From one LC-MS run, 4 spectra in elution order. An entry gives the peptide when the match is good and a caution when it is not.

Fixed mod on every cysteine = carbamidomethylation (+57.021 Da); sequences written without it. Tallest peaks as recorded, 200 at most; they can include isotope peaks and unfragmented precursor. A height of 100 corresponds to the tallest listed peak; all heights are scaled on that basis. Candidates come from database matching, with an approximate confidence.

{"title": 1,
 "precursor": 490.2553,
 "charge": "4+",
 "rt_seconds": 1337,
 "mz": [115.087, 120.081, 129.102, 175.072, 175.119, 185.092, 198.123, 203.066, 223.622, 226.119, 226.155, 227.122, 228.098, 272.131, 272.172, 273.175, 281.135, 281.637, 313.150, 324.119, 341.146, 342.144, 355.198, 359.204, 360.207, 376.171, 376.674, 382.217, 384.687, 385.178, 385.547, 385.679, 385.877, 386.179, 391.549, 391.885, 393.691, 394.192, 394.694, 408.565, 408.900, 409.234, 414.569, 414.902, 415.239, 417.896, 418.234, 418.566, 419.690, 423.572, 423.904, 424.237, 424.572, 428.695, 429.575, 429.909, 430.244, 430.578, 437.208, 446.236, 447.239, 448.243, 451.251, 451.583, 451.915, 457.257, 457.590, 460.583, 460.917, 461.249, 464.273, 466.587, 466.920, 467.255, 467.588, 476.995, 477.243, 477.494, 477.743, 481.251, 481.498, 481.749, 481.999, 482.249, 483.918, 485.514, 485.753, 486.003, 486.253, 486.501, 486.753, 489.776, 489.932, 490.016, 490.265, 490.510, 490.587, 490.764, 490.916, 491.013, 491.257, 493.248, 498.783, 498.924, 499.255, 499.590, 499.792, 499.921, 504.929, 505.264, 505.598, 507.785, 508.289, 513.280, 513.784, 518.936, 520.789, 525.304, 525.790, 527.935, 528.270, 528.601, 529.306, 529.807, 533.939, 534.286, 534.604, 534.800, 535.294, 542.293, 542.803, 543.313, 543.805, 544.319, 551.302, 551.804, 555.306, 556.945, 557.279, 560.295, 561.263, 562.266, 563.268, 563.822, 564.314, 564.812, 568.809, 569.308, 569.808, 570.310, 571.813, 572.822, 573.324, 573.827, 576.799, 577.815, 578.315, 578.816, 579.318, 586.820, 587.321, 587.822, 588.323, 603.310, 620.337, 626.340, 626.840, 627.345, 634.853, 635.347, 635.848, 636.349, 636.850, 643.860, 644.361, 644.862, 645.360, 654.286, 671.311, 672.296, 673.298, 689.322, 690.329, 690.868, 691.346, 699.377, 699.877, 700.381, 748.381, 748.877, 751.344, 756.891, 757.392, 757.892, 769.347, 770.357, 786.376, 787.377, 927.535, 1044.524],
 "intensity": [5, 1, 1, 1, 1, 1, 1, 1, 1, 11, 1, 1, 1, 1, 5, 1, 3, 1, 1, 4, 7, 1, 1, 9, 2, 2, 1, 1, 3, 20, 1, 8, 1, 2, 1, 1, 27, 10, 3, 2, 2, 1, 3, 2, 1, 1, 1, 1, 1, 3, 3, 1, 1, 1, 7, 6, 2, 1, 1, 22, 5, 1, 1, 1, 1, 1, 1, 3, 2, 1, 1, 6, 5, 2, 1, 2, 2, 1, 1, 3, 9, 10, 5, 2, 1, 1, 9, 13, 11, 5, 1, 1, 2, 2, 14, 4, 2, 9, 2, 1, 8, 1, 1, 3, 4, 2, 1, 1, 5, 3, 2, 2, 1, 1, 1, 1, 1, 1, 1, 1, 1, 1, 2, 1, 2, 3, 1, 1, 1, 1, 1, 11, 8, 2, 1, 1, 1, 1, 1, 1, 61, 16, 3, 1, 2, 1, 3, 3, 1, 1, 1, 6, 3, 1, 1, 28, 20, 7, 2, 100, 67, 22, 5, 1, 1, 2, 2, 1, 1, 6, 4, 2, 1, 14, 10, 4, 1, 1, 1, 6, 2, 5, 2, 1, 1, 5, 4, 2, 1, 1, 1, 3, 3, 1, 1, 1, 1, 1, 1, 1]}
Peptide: KPEKPLFSSASPQDSSPR, probability 99%
Calculated monoisotopic mass: 1956.9905 Da
Share of listed intensity explained: 71%
Precursor neutral mass: 1956.992 Da
Fragment annotation: 175.119 -> y1, 272.172 -> y2, 359.204 -> y3, 446.236 -> y4, 223.622 -> y4^2, 561.263 -> y5, 281.135 -> y5^2, 689.322 -> y6, 786.376 -> y7, 393.691 -> y7^2, 437.208 -> y8^2, 226.155 -> b2, 355.198 -> b3, 927.535 -> b8, 464.273 -> b8^2, 507.785 -> b9^2, 586.820 -> b11^2, 391.549 -> b11^3, 635.347 -> b12^2, 423.904 -> b12^3, 699.377 -> b13^2, 466.587 -> b13^3, 756.891 -> b14^2, 504.929 -> b14^3, 533.939 -> b15^3, 272.131 -> y5-H2O^2, 671.311 -> y6-H2O, 672.296 -> y6-NH3, 769.347 -> y7-NH3, 384.687 -> y7-H2O^2, 385.178 -> y7-NH3^2, 428.695 -> y8-NH3^2, 498.783 -> b9-H2O^2, 577.815 -> b11-H2O^2, 626.340 -> b12-H2O^2, 690.868 -> b13-NH3^2, 748.381 -> b14-NH3^2, 485.753 -> p-H2O^4, 486.003 -> p-NH3^4, 175.072 -> int. SS, 185.092 -> int. SP, 198.123 -> int. PQ-CO, 203.066 -> int. DS, 226.119 -> int. PQ, 313.150 -> int. SPQ, 341.146 -> int. PQD, 120.081 -> immonium F, 227.122 -> int. PQ 13C, 273.175 -> y2 13C, 281.637 -> y5^2 13C, 360.207 -> y3 13C, 385.679 -> y7-NH3^2 13C, 386.179 -> y7-NH3^2 13C2, 391.885 -> b11^3 13C, 394.192 -> y7^2 13C, 394.694 -> y7^2 13C2, 424.237 -> b12^3 13C, 424.572 -> b12^3 13C2, 447.239 -> y4 13C, 448.243 -> y4 13C2, 466.920 -> b13^3 13C, 467.255 -> b13^3 13C2, 467.588 -> b13^3 13C3, 486.253 -> p-NH3^4 13C, 486.501 -> p-NH3^4 13C2, 486.753 -> p-NH3^4 13C3, 505.264 -> b14^3 13C, 505.598 -> b14^3 13C2, 508.289 -> b9^2 13C, 562.266 -> y5 13C, 563.268 -> y5 13C2, 578.315 -> b11-H2O^2 13C, 578.816 -> b11-H2O^2 13C2, 579.318 -> b11-H2O^2 13C3, 587.321 -> b11^2 13C, 587.822 -> b11^2 13C2, 588.323 -> b11^2 13C3, 626.840 -> b12-H2O^2 13C, 627.345 -> b12-H2O^2 13C2, 635.848 -> b12^2 13C, 636.349 -> b12^2 13C2, 636.850 -> b12^2 13C3, 673.298 -> y6-NH3 13C, 690.329 -> y6 13C, 699.877 -> b13^2 13C, 700.381 -> b13^2 13C2, 748.877 -> b14-NH3^2 13C, 757.392 -> b14^2 13C, 757.892 -> b14^2 13C2, 770.357 -> y7-NH3 13C, 787.377 -> y7 13C

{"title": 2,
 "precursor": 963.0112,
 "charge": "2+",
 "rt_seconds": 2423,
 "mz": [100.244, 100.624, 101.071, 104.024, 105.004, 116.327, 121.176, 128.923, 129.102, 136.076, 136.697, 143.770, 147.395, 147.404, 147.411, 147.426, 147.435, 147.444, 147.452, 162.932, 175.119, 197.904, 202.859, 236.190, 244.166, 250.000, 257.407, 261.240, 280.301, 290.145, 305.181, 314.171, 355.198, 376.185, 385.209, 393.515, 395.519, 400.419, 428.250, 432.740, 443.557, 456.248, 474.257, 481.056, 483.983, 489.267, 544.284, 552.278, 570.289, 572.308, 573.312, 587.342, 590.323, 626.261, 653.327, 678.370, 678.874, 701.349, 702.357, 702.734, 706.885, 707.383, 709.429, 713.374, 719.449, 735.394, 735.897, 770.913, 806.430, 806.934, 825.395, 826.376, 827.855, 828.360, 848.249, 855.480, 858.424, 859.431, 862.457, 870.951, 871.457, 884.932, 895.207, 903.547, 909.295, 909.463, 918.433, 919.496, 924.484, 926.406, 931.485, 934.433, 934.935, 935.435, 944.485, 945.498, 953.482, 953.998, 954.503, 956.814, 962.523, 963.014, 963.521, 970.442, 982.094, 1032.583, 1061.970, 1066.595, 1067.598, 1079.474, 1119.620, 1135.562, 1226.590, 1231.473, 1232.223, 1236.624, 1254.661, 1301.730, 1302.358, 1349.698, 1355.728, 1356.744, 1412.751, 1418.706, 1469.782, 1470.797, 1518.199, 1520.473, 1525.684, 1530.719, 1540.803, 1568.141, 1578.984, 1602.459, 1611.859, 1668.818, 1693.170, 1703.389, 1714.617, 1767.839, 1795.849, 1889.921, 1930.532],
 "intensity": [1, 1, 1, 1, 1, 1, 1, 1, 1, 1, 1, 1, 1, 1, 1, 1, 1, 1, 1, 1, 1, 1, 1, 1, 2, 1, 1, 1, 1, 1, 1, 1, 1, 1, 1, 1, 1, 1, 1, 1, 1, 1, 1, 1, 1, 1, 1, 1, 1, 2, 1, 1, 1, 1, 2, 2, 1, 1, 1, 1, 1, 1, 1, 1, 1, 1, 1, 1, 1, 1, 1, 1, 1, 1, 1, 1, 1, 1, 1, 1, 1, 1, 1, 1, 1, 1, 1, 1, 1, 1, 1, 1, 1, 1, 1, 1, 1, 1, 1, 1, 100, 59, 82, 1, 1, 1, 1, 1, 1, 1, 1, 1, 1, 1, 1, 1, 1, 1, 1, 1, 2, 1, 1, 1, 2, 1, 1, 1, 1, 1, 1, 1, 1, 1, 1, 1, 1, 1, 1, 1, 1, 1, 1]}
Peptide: ALEAAGGPPEETLSLWKR, probability 99%
Calculated monoisotopic mass: 1924.0054 Da
Share of listed intensity explained: 54%
Precursor neutral mass: 1924.008 Da
Fragment annotation: 175.119 -> y1, 903.547 -> y7, 1032.583 -> y8, 1355.728 -> y11, 678.370 -> y11^2, 1412.751 -> y12, 706.885 -> y12^2, 1469.782 -> y13, 735.394 -> y13^2, 1540.803 -> y14, 770.913 -> y14^2, 1611.859 -> y15, 806.430 -> y15^2, 870.951 -> y16^2, 314.171 -> b3, 385.209 -> b4, 456.248 -> b5, 570.289 -> b7, 1236.624 -> b13, 572.308 -> y9-H2O^2, 552.278 -> b7-H2O, 1418.706 -> b15-H2O, 428.250 -> a5, 953.998 -> p-H2O^2, 963.014 -> p^2, 678.874 -> y11^2 13C, 707.383 -> y12^2 13C, 735.897 -> y13^2 13C, 806.934 -> y15^2 13C, 871.457 -> y16^2 13C, 954.503 -> p-H2O^2 13C, 963.521 -> p^2 13C, 1470.797 -> y13 13C

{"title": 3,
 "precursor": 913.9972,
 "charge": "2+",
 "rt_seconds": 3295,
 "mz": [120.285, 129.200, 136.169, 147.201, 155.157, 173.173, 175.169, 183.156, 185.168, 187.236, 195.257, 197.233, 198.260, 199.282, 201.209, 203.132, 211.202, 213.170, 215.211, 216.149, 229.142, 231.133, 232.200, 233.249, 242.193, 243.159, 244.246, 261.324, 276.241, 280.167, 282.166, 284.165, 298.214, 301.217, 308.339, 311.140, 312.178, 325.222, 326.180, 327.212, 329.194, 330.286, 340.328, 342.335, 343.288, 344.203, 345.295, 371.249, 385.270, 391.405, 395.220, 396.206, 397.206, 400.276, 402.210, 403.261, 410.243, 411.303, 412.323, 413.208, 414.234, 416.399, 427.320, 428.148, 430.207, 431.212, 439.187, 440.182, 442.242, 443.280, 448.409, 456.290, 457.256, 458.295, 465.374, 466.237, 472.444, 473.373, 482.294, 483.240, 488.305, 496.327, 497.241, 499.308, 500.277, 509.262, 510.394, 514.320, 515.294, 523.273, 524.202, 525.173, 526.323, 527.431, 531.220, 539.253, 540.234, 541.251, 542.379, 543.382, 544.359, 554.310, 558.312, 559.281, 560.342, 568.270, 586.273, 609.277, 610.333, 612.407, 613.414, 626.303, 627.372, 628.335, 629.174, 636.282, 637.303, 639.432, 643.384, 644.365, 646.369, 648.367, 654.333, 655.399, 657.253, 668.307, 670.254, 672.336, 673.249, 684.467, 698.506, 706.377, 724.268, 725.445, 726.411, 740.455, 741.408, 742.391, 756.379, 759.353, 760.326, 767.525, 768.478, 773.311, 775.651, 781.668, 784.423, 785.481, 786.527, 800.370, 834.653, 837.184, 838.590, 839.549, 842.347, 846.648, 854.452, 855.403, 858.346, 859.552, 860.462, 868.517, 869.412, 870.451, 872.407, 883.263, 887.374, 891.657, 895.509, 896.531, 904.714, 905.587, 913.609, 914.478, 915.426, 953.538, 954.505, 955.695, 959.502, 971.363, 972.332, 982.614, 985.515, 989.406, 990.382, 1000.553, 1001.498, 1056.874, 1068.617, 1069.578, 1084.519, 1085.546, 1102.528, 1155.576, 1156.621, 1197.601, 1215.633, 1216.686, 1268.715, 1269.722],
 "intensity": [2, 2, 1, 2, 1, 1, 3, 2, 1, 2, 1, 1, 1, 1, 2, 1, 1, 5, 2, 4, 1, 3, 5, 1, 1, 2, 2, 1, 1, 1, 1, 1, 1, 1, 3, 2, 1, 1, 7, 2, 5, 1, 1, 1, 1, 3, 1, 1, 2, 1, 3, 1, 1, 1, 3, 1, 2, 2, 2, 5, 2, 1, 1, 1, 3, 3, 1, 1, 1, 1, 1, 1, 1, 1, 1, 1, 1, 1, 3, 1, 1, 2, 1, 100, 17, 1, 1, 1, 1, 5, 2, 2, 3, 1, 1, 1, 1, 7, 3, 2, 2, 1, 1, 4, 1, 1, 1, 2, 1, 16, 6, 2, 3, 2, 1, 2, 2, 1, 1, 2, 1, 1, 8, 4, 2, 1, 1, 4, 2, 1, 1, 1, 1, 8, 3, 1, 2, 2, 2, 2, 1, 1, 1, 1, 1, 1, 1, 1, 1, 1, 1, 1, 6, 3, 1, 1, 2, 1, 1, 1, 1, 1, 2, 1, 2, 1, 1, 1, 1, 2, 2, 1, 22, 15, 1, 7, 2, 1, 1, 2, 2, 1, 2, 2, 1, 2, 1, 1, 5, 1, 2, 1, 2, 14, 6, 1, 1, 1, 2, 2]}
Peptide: ETLSQISDDLLIPGLGR, probability 80%
Precursor neutral mass: 1825.980 Da
Fragment annotation: 499.308 -> y5, 1068.617 -> y10, 1268.715 -> y12, 431.212 -> b4, 559.281 -> b5, 1102.528 -> b10, 1215.633 -> b11, 413.208 -> b4-H2O, 541.251 -> b5-H2O, 654.333 -> b6-H2O, 1084.519 -> b10-H2O, 1197.601 -> b11-H2O, 1269.722 -> y12 13C

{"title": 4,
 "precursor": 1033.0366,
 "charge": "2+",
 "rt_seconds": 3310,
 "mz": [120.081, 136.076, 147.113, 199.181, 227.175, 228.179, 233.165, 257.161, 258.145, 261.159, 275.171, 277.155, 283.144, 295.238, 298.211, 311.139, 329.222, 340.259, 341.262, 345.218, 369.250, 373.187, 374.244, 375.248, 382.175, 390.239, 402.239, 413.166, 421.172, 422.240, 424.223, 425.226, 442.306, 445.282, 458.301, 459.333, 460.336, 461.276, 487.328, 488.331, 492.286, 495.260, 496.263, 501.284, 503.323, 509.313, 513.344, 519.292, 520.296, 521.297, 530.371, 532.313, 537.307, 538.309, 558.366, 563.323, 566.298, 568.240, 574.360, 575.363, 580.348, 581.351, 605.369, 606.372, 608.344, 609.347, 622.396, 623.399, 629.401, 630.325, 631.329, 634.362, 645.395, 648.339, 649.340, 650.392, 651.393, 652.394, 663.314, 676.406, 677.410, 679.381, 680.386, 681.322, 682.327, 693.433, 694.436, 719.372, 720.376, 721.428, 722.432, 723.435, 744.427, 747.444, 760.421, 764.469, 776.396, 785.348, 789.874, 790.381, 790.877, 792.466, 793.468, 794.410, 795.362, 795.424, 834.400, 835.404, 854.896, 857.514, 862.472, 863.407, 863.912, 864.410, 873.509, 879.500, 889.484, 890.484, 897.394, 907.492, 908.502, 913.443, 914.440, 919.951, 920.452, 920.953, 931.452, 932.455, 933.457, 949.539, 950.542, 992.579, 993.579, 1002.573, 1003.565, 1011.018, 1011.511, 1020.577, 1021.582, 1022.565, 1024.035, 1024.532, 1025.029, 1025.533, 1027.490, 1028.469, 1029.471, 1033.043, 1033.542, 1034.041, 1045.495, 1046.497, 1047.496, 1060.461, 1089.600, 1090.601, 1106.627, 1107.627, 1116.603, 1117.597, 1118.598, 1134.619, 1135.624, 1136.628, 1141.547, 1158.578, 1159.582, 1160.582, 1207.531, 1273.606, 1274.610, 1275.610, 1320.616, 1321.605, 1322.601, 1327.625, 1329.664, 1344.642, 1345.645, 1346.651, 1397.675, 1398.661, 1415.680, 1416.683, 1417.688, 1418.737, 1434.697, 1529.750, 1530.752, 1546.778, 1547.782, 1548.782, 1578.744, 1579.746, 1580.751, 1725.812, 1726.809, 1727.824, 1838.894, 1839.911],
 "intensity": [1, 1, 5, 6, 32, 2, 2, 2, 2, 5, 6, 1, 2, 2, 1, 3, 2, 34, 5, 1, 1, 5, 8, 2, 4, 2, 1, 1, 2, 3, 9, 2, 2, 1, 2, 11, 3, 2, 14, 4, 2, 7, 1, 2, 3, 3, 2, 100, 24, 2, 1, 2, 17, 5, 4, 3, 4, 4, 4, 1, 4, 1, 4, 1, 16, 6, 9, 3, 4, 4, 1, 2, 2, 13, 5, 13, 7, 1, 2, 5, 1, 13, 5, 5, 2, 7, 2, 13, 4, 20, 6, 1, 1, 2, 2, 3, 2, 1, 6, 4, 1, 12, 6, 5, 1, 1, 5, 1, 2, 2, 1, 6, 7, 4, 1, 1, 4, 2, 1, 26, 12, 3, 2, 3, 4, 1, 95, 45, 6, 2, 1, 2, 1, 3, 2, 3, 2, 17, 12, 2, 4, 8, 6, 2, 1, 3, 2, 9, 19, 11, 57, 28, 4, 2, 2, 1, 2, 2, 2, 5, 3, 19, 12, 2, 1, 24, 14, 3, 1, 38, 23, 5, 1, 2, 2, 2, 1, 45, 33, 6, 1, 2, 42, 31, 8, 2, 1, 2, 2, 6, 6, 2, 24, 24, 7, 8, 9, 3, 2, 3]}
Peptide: LLLFYAADLNPDAEPFQK, probability 99%
Calculated monoisotopic mass: 2064.0568 Da
Share of listed intensity explained: 86%
Precursor neutral mass: 2064.059 Da
Fragment annotation: 147.113 -> y1, 275.171 -> y2, 422.240 -> y3, 519.292 -> y4, 648.339 -> y5, 719.372 -> y6, 834.400 -> y7, 931.452 -> y8, 1045.495 -> y9, 1158.578 -> y10, 1273.606 -> y11, 1344.642 -> y12, 1415.680 -> y13, 1578.744 -> y14, 789.874 -> y14^2, 1725.812 -> y15, 863.407 -> y15^2, 1838.894 -> y16, 919.951 -> y16^2, 227.175 -> b2, 340.259 -> b3, 487.328 -> b4, 650.392 -> b5, 721.428 -> b6, 792.466 -> b7, 907.492 -> b8, 1020.577 -> b9, 1134.619 -> b10, 1546.778 -> b14, 257.161 -> y2-H2O, 258.145 -> y2-NH3, 501.284 -> y4-H2O, 630.325 -> y5-H2O, 913.443 -> y8-H2O, 1027.490 -> y9-H2O, 1028.469 -> y9-NH3, 1141.547 -> y10-NH3, 1327.625 -> y12-NH3, 1397.675 -> y13-H2O, 1398.661 -> y13-NH3, 854.896 -> y15-NH3^2, 889.484 -> b8-H2O, 1002.573 -> b9-H2O, 1116.603 -> b10-H2O, 1117.597 -> b10-NH3, 1329.664 -> b12-NH3, 1529.750 -> b14-NH3, 199.181 -> a2, 459.333 -> a4, 622.396 -> a5, 693.433 -> a6, 764.469 -> a7, 879.500 -> a8, 992.579 -> a9, 1106.627 -> a10, 1024.035 -> p-H2O^2, 233.165 -> int. LF-CO, 261.159 -> int. LF, 283.144 -> int. FY-CO, 311.139 -> int. FY, 373.187 -> int. PFQ, 374.244 -> int. LLF, 382.175 -> int. FYA, 413.166 -> int. PDAE, 421.172 -> int. YAAD, 424.223 -> int. LFY, 495.260 -> int. LFYA, 537.307 -> int. LLFY, 120.081 -> immonium F, 136.076 -> immonium Y, 228.179 -> b2 13C, 341.262 -> b3 13C, 375.248 -> int. LLF 13C, 425.226 -> int. LFY 13C, 460.336 -> a4 13C, 488.331 -> b4 13C, 496.263 -> int. LFYA 13C, 520.296 -> y4 13C, 521.297 -> y4 13C2, 538.309 -> int. LLFY 13C, 623.399 -> a5 13C, 631.329 -> y5-H2O 13C, 649.340 -> y5 13C, 651.393 -> b5 13C, 652.394 -> b5 13C2, 694.436 -> a6 13C, 720.376 -> y6 13C, 722.432 -> b6 13C, 723.435 -> b6 13C2, 790.381 -> y14^2 13C, 790.877 -> y14^2 13C2, 793.468 -> b7 13C, 835.404 -> y7 13C, 863.912 -> y15^2 13C, 864.410 -> y15^2 13C2, 890.484 -> b8-H2O 13C, 908.502 -> b8 13C, 914.440 -> y8-H2O 13C, 920.452 -> y16^2 13C, 920.953 -> y16^2 13C2, 932.455 -> y8 13C, 933.457 -> y8 13C2, 993.579 -> a9 13C, 1021.582 -> b9 13C, 1024.532 -> p-H2O^2 13C, 1025.029 -> p-H2O^2 13C2, 1025.533 -> p-H2O^2 13C3, 1029.471 -> y9-NH3 13C, 1046.497 -> y9 13C, 1047.496 -> y9 13C2, 1107.627 -> a10 13C, 1118.598 -> b10-NH3 13C, 1135.624 -> b10 13C, 1136.628 -> b10 13C2, 1159.582 -> y10 13C, 1160.582 -> y10 13C2, 1274.610 -> y11 13C, 1275.610 -> y11 13C2, 1345.645 -> y12 13C, 1346.651 -> y12 13C2, 1416.683 -> y13 13C, 1417.688 -> y13 13C2, 1530.752 -> b14-NH3 13C, 1547.782 -> b14 13C, 1548.782 -> b14 13C2, 1579.746 -> y14 13C, 1580.751 -> y14 13C2, 1726.809 -> y15 13C, 1727.824 -> y15 13C2, 1839.911 -> y16 13C

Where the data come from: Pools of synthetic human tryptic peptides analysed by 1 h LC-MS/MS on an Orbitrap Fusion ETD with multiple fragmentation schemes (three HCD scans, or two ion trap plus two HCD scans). Conditions of this sample: run type: standard. MS2 fragmentation method: HCD. Material: synthetic peptides.